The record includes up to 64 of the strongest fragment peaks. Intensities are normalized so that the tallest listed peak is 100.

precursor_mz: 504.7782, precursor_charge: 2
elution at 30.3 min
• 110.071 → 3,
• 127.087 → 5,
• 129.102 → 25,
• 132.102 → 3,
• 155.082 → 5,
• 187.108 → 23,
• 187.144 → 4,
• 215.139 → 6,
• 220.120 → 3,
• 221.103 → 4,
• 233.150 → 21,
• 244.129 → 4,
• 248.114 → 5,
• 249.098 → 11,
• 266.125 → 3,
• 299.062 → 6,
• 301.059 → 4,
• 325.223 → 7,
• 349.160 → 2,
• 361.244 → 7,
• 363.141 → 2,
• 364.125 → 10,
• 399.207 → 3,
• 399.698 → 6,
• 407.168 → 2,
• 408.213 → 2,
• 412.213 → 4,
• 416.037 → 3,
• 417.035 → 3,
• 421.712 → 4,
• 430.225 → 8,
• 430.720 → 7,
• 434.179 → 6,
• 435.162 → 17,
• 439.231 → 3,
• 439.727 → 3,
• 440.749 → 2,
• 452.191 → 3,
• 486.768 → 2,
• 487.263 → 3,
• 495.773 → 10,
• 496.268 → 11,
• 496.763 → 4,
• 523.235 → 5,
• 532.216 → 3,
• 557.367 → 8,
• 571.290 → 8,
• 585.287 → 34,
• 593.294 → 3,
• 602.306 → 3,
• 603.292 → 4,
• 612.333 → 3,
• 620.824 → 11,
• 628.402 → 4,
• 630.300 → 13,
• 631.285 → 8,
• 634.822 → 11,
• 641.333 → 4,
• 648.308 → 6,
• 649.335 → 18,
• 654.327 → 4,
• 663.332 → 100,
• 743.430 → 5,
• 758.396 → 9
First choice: QHDAPVKTI, almost certain
Molecular formula: C44H73N13O14; Error: +1.8 ppm; Backbone bonds with an ion: 7 of 8; Source protein: mRNA export factor RAE1 (RAE1, P78406); Position in protein: 125-133; Organism: Homo sapiens; Observed mass: 1007.542 Da; Residues the ladder does not order: P5-V6
What each peak is: y1 (132.102); y2 (233.150); y3 (361.244); y5 (557.367); y6 (628.402); y7 (743.430); y8(2+) (440.749); b2 (266.125); b4 (452.191); b6 (648.308); b8(2+) (439.231); y2-H2O (215.139); b2-H2O (248.114); b2-NH3 (249.098); b3-H2O (363.141); b3-NH3 (364.125); b4-H2O (434.179); b4-NH3 (435.162); b5-NH3 (532.216); b6-H2O (630.300); b6-NH3 (631.285); b7-H2O (758.396); b8-H2O(2+) (430.225); b8-NH3(2+) (430.720); parent-H2O(2+) (495.773); parent-NH3(2+) (496.268); internal-PVK (325.223); imm. H (110.071)

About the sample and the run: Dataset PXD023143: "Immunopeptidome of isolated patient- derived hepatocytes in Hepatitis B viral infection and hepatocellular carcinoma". The sample originates from Homo sapiens. Recorded for this sample: extract: HLA-I bound peptides (immunoprecipitation). Enzyme field: none; sample not digested. How were the spectra acquired? On Orbitrap Fusion Lumos, using HCD.